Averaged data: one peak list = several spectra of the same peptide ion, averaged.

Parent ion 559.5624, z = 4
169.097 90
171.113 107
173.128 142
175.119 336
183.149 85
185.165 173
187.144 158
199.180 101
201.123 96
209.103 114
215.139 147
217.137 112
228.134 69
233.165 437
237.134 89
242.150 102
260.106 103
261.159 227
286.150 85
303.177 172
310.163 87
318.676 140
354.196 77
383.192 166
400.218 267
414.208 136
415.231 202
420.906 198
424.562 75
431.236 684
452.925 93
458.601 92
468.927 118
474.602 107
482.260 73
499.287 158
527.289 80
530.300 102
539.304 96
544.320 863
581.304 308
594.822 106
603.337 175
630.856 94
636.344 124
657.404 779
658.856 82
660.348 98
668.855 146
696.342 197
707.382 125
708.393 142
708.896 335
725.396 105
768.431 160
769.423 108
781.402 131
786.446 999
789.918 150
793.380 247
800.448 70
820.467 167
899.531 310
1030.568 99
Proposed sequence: KGVDVHALKEQMLELLQQR (confidence 99%)
Modifications: none; Calculated monoisotopic mass: 2234.2205 Da; Share of listed intensity explained: 67%; Protein match: Quinone-dependent D-lactate dehydrogenase (dld, P06149); Taxon: Escherichia coli; Residues the ladder does not order: K1-D4, K9-E10
Marked peaks:
175.119,y1
303.177,y2
431.236,y3
544.320,y4
657.404,y5
786.446,y6
899.531,y7
1030.568,y8
708.393,y11++
800.448,y13++
400.218,b4
499.287,b5
636.344,b6
318.676,b6++
707.382,b7
354.196,b7++
820.467,b8
539.304,b10++
603.337,b11++
668.855,b12++
725.396,b13++
789.918,b14++
286.150,y2-NH3
414.208,y3-NH3
527.289,y4-NH3
768.431,y6-H2O
769.423,y6-NH3
169.097,b2-NH3
383.192,b4-NH3
482.260,b5-NH3
310.163,b6-NH3++
530.300,b10-H2O++
594.822,b11-NH3++
660.348,b12-NH3++
781.402,b14-NH3++
209.103,internal-HA
237.134,internal-VH
242.150,internal-LQ
260.106,internal-QM

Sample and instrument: Species: Escherichia coli. Fragmentation by HCD.